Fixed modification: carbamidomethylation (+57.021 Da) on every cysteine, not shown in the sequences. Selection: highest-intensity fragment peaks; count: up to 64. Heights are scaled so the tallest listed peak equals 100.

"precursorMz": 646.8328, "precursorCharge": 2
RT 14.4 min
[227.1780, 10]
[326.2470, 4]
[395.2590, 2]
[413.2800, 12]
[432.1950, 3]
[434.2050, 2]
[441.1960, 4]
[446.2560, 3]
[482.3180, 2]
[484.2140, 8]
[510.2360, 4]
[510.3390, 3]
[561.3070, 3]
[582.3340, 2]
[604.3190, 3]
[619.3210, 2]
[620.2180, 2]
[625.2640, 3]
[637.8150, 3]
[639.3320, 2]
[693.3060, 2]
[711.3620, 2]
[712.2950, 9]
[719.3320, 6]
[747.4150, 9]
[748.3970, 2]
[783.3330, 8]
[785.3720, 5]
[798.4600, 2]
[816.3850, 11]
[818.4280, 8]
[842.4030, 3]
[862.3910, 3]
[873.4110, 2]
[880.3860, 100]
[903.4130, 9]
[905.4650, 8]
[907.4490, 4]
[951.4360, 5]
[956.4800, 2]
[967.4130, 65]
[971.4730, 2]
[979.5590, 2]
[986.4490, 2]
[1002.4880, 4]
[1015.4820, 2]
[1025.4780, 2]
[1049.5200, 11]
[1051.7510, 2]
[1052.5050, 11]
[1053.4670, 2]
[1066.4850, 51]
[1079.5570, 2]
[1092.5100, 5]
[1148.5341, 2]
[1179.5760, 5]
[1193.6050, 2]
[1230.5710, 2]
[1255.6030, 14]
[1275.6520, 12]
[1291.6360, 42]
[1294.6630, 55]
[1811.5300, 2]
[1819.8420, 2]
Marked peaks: {"510.24": "y4", "625.26": "y5", "712.30": "y6", "783.33": "y7", "880.39": "y8", "967.41": "y9", "484.21": "y9(2+)", "1066.49": "y10", "1179.58": "y11", "227.18": "b2", "326.25": "b3", "413.28": "b4", "719.33": "y7-CH4SO", "816.39": "y8-CH4SO", "1002.49": "y10-CH4SO"}
Proposed sequence: ILVSPASDTSM(+15.99)R
How sure: near certain, 99%
Precursor error: +5.3 ppm; Bond coverage: 8 of 11; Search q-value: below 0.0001; Precursor neutral mass: 1291.651 Da; Residues whose order the peaks leave open: T9-R12

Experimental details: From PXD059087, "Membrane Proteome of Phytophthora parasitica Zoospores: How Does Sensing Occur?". The material is from Phytophthora nicotianae. Proteins were subjected to digestion with trypsin. Mass spectrometer: timsTOF Pro.